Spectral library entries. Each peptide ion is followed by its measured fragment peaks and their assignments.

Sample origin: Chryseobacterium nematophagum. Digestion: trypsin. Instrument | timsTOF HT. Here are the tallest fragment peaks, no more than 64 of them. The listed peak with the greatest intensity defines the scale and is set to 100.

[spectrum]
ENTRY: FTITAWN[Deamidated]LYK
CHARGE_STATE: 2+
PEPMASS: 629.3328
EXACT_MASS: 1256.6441
mz | Abundance | label
----- | ----- | -----
221.131 | 3 | a2
268.165 | 4 | 
292.166 | 4 | y2-H2O
298.178 | 4 | 
312.158 | 3 | 
340.151 | 3 | 
342.155 | 5 | 
344.193 | 8 | b3-H2O
346.131 | 3 | 
357.154 | 4 | 
387.184 | 7 | 
402.190 | 4 | 
423.261 | 10 | y3
430.257 | 3 | 
464.264 | 4 | 
469.354 | 3 | 
472.282 | 4 | 
474.199 | 10 | internal-TAWN[Deamidated]
487.321 | 4 | 
493.747 | 5 | 
493.761 | 6 | 
496.262 | 5 | y8-H2O²⁺
496.274 | 5 | 
500.268 | 3 | 
500.282 | 5 | 
502.258 | 29 | 
502.767 | 10 | 
505.269 | 4 | y8²⁺
531.298 | 7 | 
538.292 | 9 | y4
551.802 | 4 | 
577.318 | 3 | 
581.824 | 4 | 
583.333 | 3 | 
619.827 | 3 | 
620.320 | 5 | parent-H2O²⁺
644.373 | 17 | 
649.291 | 4 | 
680.382 | 4 | 
700.362 | 3 | 
700.383 | 4 | 
724.364 | 16 | y5
724.380 | 4 | 
733.459 | 3 | 
757.456 | 12 | 
758.319 | 6 | 
758.401 | 3 | 
762.331 | 4 | 
770.374 | 4 | 
775.418 | 27 | 
795.403 | 29 | y6
857.407 | 5 | 
870.536 | 3 | 
870.558 | 7 | 
896.449 | 100 | y7
896.476 | 8 | 
906.455 | 10 | 
983.637 | 6 | 
1003.504 | 59 | 
1003.540 | 3 | 
1009.534 | 53 | y8
1075.549 | 13 | 
1096.126 | 4 | 
1110.581 | 26 | y9
Certainty: near certain